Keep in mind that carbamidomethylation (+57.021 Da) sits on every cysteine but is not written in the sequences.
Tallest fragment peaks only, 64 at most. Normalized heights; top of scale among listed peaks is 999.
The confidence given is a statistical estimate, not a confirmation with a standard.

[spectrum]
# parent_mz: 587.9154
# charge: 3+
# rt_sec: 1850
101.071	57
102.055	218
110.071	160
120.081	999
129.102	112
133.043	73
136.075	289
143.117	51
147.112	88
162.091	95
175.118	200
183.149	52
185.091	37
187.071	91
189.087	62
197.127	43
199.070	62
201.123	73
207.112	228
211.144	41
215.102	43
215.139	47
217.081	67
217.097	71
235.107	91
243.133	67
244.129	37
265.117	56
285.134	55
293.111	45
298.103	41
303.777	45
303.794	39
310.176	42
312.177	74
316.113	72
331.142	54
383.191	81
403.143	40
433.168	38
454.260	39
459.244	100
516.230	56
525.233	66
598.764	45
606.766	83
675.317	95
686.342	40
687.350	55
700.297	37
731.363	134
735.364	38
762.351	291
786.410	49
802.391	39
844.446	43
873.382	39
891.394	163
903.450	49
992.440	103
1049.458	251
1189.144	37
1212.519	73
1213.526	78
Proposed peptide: FSEGEYGTESSEFHR 99%
Mods: none
Precursor error: -1.9 ppm
Share of listed intensity explained: 70%
Bond coverage: 10 of 14
Order not shown by the fragments: F1-S2, E3-E5, S11-E12
Fragment ions: 175.118 is y1 +R, 312.177 is y2 +H, 459.244 is y3 +F, 675.317 is y5 +SE, 762.351 is y6 +S, 891.394 is y7 +E, 992.440 is y8 +T, 1049.458 is y9 +G, 525.233 is y9^2, 1212.519 is y10 +Y, 606.766 is y10^2, 235.107 is b2 +FS, 873.382 is y7-H2O, 516.230 is y9-H2O^2, 217.097 is b2-H2O, 207.112 is a2, 187.071 is internal EG, 189.087 is internal SE-CO, 199.070 is internal SE-H2O, 217.081 is internal SE, 265.117 is internal EY-CO, 285.134 is internal FH, 293.111 is internal EY, 298.103 is internal EGE-H2O, 316.113 is internal EGE, 403.143 is internal SEGE, 102.055 is immonium E, 110.071 is immonium H, 120.081 is immonium F, 136.075 is immonium Y, 1213.526 is y10+i

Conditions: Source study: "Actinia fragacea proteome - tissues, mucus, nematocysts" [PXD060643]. The sample originates from Actinia fragacea. Proteolysis: trypsin. The measurements used Q Exactive HF as the mass spectrometer and HCD for fragmentation.